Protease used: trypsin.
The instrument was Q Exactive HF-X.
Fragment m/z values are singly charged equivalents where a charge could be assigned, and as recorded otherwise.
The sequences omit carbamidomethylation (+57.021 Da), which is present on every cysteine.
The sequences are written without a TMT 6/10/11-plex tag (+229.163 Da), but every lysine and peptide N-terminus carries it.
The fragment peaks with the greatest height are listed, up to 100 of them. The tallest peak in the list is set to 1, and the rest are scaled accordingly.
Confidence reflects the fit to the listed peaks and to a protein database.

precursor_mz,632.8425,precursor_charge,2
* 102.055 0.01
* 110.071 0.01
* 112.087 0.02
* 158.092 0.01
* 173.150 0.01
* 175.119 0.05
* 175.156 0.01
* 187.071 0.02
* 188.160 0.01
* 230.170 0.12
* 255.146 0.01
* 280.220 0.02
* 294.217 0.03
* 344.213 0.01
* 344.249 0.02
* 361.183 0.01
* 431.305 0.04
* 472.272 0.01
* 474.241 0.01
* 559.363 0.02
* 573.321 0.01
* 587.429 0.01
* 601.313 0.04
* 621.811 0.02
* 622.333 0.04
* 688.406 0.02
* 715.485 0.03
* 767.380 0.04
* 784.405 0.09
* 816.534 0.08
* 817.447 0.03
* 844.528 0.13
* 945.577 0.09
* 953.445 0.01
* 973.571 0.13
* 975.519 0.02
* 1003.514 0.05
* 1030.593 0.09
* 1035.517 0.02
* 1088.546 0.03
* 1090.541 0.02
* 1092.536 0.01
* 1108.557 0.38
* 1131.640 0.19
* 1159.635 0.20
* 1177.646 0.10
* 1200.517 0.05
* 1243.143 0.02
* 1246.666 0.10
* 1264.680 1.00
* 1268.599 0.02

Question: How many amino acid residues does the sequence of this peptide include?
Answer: Length: 7 residues.

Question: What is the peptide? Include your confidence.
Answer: {"KQEEGES": "probable, 95%"}

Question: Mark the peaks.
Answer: 1264.680 (parent) | 1159.635 (b6) | 1131.640 (a6) | 973.571 (b4) | 844.528 (b3) | 230.170 (whole tag) | 945.577 (a4) | 1030.593 (b5) | 816.534 (a3) | 715.485 (b2) | 587.429 (b1) | 102.055 (Imm-E)